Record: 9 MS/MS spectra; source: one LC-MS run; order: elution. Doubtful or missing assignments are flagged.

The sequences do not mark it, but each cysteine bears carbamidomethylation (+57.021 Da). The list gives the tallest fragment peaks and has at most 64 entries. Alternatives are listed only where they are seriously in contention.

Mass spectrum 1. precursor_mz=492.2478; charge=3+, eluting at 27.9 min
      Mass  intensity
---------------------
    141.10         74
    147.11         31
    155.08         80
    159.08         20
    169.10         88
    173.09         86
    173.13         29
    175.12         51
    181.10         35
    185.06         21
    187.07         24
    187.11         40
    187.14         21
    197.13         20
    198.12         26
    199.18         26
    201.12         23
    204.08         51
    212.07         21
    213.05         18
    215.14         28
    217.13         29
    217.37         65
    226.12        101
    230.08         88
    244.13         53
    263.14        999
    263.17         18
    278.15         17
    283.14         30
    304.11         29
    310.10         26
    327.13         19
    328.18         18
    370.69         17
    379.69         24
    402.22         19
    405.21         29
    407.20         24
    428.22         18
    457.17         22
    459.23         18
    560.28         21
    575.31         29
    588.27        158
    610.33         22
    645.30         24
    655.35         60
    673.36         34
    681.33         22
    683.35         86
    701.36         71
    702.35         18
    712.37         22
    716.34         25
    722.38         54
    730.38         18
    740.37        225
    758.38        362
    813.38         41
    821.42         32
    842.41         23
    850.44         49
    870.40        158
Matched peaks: y1 = 175.12, y3 = 405.21, y5 = 575.31, y6 = 722.38, y7 = 850.44, y12²⁺ = 681.33, b2 = 201.12, y4-NH3²⁺ = 244.13, a2 = 173.13
Suggested sequence: ISADTHQFAVTER
Match confidence: probable
Chemical formula: C63H99N19O22 | Share of listed intensity explained: 8% | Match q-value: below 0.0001 | Protein: Endoplasmic reticulum-Golgi intermediate compartment protein (ERGIC2, Q0IIJ1) | Neutral mass: 1473.722 Da

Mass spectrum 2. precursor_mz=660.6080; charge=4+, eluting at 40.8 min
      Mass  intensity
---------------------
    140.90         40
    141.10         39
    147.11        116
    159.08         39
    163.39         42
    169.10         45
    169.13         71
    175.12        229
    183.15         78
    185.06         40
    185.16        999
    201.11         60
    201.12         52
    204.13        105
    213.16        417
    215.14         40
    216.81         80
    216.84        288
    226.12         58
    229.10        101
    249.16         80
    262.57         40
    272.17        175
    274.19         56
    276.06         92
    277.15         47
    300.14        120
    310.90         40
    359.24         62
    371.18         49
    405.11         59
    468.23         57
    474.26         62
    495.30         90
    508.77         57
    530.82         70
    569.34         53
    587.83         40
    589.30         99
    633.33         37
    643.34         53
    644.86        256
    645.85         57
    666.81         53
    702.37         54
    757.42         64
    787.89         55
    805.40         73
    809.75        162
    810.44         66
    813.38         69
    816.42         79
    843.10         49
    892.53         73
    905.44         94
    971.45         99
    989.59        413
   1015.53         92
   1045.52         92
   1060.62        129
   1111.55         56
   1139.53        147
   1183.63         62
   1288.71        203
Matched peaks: y1 = 147.11, y2 = 204.13, y9 = 892.53, y10 = 989.59, y10²⁺ = 495.30, y11 = 1060.62, y11²⁺ = 530.82, y13 = 1288.71, y13²⁺ = 644.86, y16²⁺ = 757.42, y25³⁺ = 809.75, b2 = 213.16, b5 = 569.34, y12-NH3²⁺ = 587.83, a2 = 185.16, internal PA-CO = 141.10, internal GT = 159.08, internal PA = 169.10, internal PM-CO = 201.11, internal GPA = 226.12, internal PM = 229.10, internal APM = 300.14, internal PAPMA = 468.23
Suggested sequence: IVAERPGTNSTGPAPMAPPRAPGPLGK
Match confidence: probable
Chemical formula: C115H191N35O34S | Share of listed intensity explained: 54% | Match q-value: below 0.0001 | Protein: Transcription intermediary factor 1-beta (TRIM28, E1BJG5) | Neutral mass: 2638.403 Da

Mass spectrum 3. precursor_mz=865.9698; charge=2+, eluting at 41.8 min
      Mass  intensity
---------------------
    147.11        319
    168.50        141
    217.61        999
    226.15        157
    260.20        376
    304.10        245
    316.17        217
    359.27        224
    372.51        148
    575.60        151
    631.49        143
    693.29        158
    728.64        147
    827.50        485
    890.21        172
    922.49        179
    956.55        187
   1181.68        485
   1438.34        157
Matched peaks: y1 = 147.11, y2 = 260.20, y3 = 359.27, y8 = 827.50, y9 = 956.55, b3-H2O = 316.17, internal PK = 226.15
Suggested sequence: FSVSEPKEPGQSVVIK
Match confidence: probable
Chemical formula: C78H127N19O25 | Share of listed intensity explained: 39% | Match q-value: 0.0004 | Protein: FRAS1-related extracellular matrix protein 2 (FREM2, F1MFH3) | Neutral mass: 1729.925 Da

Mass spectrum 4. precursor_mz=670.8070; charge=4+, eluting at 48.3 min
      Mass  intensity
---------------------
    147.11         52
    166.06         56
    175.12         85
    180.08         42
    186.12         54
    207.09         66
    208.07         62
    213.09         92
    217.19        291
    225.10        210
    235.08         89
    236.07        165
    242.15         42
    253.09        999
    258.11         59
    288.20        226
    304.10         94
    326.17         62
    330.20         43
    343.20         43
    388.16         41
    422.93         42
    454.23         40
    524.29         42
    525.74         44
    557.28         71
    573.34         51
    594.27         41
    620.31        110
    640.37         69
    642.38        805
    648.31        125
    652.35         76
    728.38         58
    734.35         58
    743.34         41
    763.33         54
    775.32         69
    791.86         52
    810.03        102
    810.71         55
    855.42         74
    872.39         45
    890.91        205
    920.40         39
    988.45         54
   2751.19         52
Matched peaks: y1 = 175.12, y2 = 288.20, y4 = 573.34, y12²⁺ = 734.35, y13²⁺ = 791.86, y15²⁺ = 890.91, y15³⁺ = 594.27, y21³⁺ = 810.03, b2 = 253.09, b7 = 763.33, y6-NH3 = 728.38, b2-H2O = 235.08, a2 = 225.10, internal PD = 213.09, internal LQ = 242.15, internal PDL = 326.17, internal PDLQGH = 648.31
Suggested sequence: DHPDLQGHPTDEMFESVGDRELR
Match confidence: probable
Chemical formula: C112H170N34O41S | Share of listed intensity explained: 48% | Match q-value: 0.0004 | Protein: Lectin, mannose binding 1 (LMAN1, F1ME46) | Neutral mass: 2679.199 Da

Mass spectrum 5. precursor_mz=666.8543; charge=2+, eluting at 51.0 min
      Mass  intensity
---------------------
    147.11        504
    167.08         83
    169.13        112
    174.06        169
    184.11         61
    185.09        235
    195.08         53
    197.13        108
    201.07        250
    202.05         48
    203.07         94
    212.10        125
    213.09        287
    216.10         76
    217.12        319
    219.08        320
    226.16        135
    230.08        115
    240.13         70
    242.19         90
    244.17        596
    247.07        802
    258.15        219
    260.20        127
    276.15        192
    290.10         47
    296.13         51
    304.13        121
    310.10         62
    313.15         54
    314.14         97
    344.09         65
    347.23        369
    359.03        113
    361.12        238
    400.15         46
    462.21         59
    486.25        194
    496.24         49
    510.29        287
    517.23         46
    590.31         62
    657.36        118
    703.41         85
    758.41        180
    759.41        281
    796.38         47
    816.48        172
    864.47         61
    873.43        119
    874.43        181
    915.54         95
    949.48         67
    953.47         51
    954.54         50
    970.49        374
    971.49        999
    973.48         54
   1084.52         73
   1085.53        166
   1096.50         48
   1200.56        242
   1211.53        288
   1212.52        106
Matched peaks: y1 = 147.11, y2 = 260.20, y3 = 347.23, y7 = 816.48, y8 = 915.54, b2 = 203.07, b3 = 290.10, y2-H2O = 242.19, b4-H2O = 400.15
Suggested sequence: SDSQVIQDISLK
Match confidence: probable
Chemical formula: C56H97N15O22 | Share of listed intensity explained: 14% | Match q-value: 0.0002 | Protein: DENN domain containing 10 (DENND10, A0ABI0NIS7) | Neutral mass: 1331.694 Da

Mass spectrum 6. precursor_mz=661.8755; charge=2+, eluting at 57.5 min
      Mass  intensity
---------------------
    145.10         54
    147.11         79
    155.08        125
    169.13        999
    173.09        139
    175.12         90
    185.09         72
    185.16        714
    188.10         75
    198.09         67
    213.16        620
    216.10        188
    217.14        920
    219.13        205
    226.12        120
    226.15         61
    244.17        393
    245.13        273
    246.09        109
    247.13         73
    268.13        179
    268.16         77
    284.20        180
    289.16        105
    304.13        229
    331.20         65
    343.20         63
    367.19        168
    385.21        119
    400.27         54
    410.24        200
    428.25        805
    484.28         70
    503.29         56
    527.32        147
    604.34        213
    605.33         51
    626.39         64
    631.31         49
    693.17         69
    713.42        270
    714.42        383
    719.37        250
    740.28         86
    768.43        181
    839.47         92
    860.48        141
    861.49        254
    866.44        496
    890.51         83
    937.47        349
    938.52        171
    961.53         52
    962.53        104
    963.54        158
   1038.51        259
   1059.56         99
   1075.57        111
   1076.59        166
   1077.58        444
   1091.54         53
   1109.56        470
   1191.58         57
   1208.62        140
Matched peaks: y1 = 175.12, y8 = 768.43, y9 = 839.47, b2 = 185.09, b4 = 385.21, b5 = 484.28, b3-H2O = 268.13, b4-H2O = 367.19
Suggested sequence: (ac)-AATVVAPPGALASR
Match confidence: probable
Chemical formula: C58H99N17O18 | Share of listed intensity explained: 7% | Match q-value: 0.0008 | Protein: Translation initiation factor eIF2B subunit epsilon (EIF2B5, E1BPB3) | Neutral mass: 1321.736 Da
Probable second peptide in the scan: IMNTFSVVPSPK (2+), giving y1 = 147.11, y2 = 244.17, b2 = 245.13, y3 = 331.20, y4 = 428.25, y5 = 527.32, y6 = 626.39, y7 = 713.42, y8 = 860.48, y9 = 961.53, y10 = 1075.57

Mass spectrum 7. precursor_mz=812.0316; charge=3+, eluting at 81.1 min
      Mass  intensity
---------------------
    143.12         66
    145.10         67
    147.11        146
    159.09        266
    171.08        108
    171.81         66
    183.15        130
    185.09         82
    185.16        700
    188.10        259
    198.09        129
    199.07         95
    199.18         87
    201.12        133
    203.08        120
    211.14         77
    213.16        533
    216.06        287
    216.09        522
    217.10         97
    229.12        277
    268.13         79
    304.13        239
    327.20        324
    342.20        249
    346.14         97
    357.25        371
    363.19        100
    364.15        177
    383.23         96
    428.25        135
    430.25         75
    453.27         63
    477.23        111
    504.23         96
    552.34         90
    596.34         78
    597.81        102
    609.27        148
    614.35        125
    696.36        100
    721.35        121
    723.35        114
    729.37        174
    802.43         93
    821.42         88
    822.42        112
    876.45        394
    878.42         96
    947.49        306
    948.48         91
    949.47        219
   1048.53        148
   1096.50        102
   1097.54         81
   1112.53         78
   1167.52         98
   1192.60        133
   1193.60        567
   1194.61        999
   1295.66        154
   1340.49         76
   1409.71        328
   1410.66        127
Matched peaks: y1 = 147.11, y3 = 357.25, y5 = 614.35, y6 = 729.37, y7 = 876.45, y8 = 947.49, y9 = 1048.53, b3 = 364.15, y5-H2O = 596.34, b2-H2O = 199.07, b3-H2O = 346.14, imm(W) = 159.09
Suggested sequence: ESFWQSSQSGDFTAFDEQPLK
Match confidence: probable
Chemical formula: C109H152N26O38 | Share of listed intensity explained: 20% | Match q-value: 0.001 | Protein: Torsin-1A-interacting protein 1 (TOR1AIP1, F1N4E5) | Neutral mass: 2433.073 Da

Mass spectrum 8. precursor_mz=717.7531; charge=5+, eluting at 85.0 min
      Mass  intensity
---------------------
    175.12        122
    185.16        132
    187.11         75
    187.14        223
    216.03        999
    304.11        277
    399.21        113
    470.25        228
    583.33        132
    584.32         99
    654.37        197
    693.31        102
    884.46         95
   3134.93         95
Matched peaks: y1 = 175.12, y3 = 399.21, y4 = 470.25, y5 = 583.33, y6 = 654.37, y8 = 884.46
Suggested sequence: AATICASSHQFLSTHYDLHNLYGLTEALASHR
Match confidence: uncertain
Neutral mass: 3583.729 Da

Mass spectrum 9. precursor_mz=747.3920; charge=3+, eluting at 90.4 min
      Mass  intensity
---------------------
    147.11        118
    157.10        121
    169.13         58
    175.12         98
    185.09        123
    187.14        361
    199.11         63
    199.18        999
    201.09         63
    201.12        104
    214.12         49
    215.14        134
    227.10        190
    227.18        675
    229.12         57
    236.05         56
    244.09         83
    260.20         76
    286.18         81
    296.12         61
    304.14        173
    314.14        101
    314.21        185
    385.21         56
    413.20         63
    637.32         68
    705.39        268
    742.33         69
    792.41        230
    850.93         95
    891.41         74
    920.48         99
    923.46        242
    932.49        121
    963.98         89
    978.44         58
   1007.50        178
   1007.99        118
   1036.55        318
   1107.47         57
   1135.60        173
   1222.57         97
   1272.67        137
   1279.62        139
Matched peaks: y1 = 147.11, y2 = 260.20, y6 = 705.39, y7 = 792.41, y8 = 923.46, y9 = 1036.55, y10 = 1135.60, y11 = 1272.67, y15²⁺ = 850.93, y17²⁺ = 963.98, y18²⁺ = 1007.50, b2 = 227.18, b3 = 314.21, a2 = 199.18, internal SP-CO = 157.10, internal SP = 185.09, internal PE-CO = 199.11, internal EA = 201.09, internal LS = 201.12, internal PE = 227.10, internal SPE-H2O = 296.12, internal SPE = 314.14, internal SPEV = 413.20
Suggested sequence: LLSPEVEAEHVLMSPNSFIK
Match confidence: secure
Chemical formula: C101H162N24O31S | Share of listed intensity explained: 69% | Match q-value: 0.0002 | Protein: Nucleoporin 210 (NUP210, F1MPW7) | Neutral mass: 2239.154 Da

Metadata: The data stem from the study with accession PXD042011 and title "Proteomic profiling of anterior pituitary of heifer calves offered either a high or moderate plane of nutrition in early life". Species sampled: Bos taurus. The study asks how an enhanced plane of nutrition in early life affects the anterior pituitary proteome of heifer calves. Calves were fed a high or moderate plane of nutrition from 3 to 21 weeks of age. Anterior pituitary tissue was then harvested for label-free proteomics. Sample conditions: material: anterior pituitary; time: 21 weeks of age. Proteolytic enzyme: trypsin. For these measurements the instrument was Q Exactive HF and fragmentation was done by HCD.